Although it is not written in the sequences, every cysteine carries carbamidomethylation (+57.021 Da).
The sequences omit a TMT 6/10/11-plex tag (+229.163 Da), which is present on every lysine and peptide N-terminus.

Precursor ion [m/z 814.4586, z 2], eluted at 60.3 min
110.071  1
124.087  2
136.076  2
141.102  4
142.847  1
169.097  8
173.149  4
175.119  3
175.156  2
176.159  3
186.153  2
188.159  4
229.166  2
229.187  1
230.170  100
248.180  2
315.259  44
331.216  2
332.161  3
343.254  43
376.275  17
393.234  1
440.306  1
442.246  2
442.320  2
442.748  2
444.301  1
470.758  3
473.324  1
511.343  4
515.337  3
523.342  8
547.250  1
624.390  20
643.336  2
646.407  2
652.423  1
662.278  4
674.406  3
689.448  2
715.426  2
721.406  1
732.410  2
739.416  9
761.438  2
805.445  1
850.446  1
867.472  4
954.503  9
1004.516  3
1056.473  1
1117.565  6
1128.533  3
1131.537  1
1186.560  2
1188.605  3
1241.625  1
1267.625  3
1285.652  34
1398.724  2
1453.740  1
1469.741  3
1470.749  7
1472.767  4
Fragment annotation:
376.275 y1
523.342 y2
624.390 y3
739.416 y4
867.472 y5
954.503 y6
1117.565 y7
1188.605 y8
1285.652 y9
643.336 y9^2+
343.254 b1
440.306 b2
511.343 b3
674.406 b4
761.438 b5
1004.516 b7
721.406 y4-18
850.446 y5-17
315.259 a1
646.407 a4
805.445 precursor-18^2+
141.102 int. PA-28
169.097 int. PA
332.161 int. PAY
547.250 int. PAYSQ
662.278 int. PAYSQD
136.076 imm. Y
230.170 cleaved tag
Peptide call: IPAYSQDTFK - 99%
Chemical formula: C70[13C]8H120N14[15N]2O21
Monoisotopic mass: 1626.9023 Da
Intensity explained: 81%
Protein's organism: Mus musculus
Precursor neutral mass: 1626.903 Da
Peptide ends: one end was not made by the enzyme

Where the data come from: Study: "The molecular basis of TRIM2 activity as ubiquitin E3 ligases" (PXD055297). Species in the dataset: Homo sapiens and Mus musculus. Recorded for this sample: method: TMT isobaric labelling, high pH reversed-phase fractionation, nanoLC-MS/MS DDA; fraction: fraction 11. The enzyme used for digestion was trypsin. Ions fragmented via HCD.